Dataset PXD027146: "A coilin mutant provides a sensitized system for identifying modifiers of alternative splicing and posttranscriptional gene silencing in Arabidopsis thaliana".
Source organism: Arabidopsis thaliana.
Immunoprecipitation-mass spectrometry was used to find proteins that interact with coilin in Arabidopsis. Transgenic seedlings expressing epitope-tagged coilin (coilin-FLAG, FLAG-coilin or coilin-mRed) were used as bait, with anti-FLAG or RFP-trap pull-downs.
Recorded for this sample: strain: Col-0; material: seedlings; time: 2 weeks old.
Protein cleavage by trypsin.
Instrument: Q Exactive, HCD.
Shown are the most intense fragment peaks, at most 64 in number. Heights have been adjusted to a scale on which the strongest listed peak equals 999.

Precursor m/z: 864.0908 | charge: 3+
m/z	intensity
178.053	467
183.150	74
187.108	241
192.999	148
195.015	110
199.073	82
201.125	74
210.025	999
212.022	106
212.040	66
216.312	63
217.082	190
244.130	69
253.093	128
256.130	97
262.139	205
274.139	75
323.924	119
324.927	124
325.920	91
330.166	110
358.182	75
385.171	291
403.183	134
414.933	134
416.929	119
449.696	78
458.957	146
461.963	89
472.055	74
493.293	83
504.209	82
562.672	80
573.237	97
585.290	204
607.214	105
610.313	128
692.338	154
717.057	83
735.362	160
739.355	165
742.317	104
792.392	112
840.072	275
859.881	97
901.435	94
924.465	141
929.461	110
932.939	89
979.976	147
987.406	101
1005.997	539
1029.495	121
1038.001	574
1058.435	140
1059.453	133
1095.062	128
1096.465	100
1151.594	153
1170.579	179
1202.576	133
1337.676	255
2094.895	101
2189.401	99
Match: SVSELPIM(+15.99)HQDWLNGKEFKC(+57.02)R
Probability: 98%
Precursor error: +1.4 ppm; Cleavages seen: 10 of 20; Stretches of unproven order: S1-V2, P6-I7, M8-D11, L13-N14, G15-K16, F18-R21
Peak assignments: 1038.001 -> y16 2+, 1005.997 -> y16-CH4SO 2+, 385.171 -> b4-H2O, 1337.676 -> y10, 187.108 -> b2, 1170.579 -> y19-CH4SO 2+, 739.355 -> y5, 1151.594 -> y9, 924.465 -> y7, 403.183 -> b4, 1202.576 -> y19 2+, 610.313 -> y4, 1029.495 -> y16-NH3 2+, 330.166 -> int SEL, 256.130 -> b3-H2O, 932.939 -> y14 2+, 358.182 -> int PIM(+15.99), 274.139 -> b3